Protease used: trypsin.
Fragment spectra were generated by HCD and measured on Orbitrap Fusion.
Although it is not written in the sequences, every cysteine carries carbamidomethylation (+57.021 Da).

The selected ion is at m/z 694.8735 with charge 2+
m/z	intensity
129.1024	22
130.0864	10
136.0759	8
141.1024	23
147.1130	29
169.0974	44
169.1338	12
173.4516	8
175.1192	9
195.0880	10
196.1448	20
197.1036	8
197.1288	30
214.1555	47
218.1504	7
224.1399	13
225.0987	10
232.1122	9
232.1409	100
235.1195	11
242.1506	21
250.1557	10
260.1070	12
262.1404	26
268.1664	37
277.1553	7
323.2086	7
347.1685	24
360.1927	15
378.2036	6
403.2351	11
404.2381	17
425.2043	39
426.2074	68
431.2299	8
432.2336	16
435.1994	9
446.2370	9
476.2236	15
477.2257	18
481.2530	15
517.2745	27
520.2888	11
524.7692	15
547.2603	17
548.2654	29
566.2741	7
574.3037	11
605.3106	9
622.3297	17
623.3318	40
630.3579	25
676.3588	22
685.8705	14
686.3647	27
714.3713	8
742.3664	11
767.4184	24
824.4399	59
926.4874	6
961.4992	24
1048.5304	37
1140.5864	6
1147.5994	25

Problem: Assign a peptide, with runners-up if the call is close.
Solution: QIVSHGHIAVN[+0.9840]GR
Match confidence: very high, 99%

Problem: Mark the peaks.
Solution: 175.1192 -> y1, 195.0880 -> HG internal, 197.1036 -> SH-CO internal, 214.1555 -> a2, 224.1399 -> b2-H2O, 225.0987 -> SH internal, 232.1409 -> y2, 242.1506 -> b2, 323.2086 -> b3-H2O, 347.1685 -> y3, 446.2370 -> y4, 481.2530 -> y9²⁺, 517.2745 -> y5, 524.7692 -> y10²⁺, 574.3037 -> y11²⁺, 605.3106 -> b6-NH3, 622.3297 -> b6, 630.3579 -> y6, 685.8705 -> parent-H2O²⁺, 686.3647 -> parent-NH3²⁺, 742.3664 -> b7-NH3, 767.4184 -> y7, 824.4399 -> y8, 926.4874 -> b9-NH3, 961.4992 -> y9, 1048.5304 -> y10, 1140.5864 -> b11-NH3, 1147.5994 -> y11